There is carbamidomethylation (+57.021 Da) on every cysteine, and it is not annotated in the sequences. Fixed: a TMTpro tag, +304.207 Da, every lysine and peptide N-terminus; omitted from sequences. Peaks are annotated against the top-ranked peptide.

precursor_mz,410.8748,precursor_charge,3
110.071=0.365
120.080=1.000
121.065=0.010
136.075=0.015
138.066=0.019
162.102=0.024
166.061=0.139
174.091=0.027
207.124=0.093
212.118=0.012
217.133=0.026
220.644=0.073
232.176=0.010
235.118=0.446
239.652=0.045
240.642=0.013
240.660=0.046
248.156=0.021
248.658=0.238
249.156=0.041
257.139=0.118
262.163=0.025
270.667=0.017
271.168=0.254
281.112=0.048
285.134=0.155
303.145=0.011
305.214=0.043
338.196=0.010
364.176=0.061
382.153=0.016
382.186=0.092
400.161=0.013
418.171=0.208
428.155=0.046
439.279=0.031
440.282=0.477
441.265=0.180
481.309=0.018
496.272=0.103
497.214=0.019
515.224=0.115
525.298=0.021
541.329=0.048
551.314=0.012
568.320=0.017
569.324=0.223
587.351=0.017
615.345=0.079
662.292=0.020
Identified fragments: 281.112 -> y2 | 418.171 -> y3 | 515.224 -> y4 | 662.292 -> y5 | 569.324 -> b2 | 400.161 -> y3-H2O | 497.214 -> y4-H2O | 551.314 -> b2-H2O | 541.329 -> a2 | 207.124 -> int PH-CO | 235.118 -> int PH | 257.139 -> int HF-CO | 285.134 -> int HF | 382.186 -> int FPH | 110.071 -> imm H | 120.080 -> imm F | 136.075 -> imm Y | 305.214 -> cleaved tag
Candidates, best first:
1) TYFPHFD - probable
Precursor error: -1.3 ppm
Intensity explained: 59%
Bond coverage: 4 of 6
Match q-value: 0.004
Peptide ends: one end was not made by the enzyme
Order not shown by the fragments: T1-Y2, F6-D7

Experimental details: Organism(s): Homo sapiens. Peptides were produced with trypsin as the protease. The instrument in this experiment was Orbitrap Exploris 480; ions were fragmented by HCD.